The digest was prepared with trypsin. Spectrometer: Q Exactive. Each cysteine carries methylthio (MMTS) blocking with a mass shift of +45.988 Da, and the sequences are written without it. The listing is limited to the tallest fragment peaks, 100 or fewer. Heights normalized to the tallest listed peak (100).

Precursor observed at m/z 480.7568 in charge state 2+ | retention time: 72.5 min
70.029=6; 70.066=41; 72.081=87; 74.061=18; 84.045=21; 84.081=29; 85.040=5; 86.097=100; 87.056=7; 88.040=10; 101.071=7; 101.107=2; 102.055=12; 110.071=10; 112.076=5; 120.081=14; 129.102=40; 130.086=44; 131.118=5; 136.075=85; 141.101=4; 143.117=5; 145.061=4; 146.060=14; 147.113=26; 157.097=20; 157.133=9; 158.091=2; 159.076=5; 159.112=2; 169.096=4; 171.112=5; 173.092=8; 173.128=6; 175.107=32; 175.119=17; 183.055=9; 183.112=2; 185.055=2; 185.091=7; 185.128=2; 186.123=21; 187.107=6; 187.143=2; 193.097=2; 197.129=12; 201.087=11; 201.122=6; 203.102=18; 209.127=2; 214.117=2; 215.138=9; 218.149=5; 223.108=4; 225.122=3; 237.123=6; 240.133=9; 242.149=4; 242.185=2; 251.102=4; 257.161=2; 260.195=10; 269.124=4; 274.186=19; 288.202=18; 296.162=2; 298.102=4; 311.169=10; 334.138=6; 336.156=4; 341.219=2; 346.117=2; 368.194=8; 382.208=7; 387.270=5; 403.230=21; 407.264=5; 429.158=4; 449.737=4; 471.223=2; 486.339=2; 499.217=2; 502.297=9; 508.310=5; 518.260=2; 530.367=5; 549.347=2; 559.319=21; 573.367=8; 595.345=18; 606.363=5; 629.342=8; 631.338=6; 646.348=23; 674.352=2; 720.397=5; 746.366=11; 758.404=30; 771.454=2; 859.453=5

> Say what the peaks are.
- 74.06: a(1)
- 84.08: immonium K-17
- 86.10: immonium L/I
- 101.11: immonium K
- 120.08: immonium F
- 129.10: y(1)-18
- 130.09: y(1)-17
- 136.08: immonium Y
- 147.11: y(1)
- 175.11: a(2)
- 185.09: b(2)-18
- 203.10: b(2)
- 242.19: y(2)-18
- 260.20: y(2)
- 336.16: internal-STF
- 407.26: y(3)
- 499.22: internal-YSTF
- 508.31: y(4)
- 595.35: y(5)
- 758.40: y(6)
- 859.45: y(7)

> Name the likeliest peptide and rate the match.
TTYSTFIK (99%)

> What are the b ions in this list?
b2.

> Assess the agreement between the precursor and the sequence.
Against the calculated m/z of 480.7555, the error is +2.8 ppm.

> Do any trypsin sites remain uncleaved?
Missed sites: 0.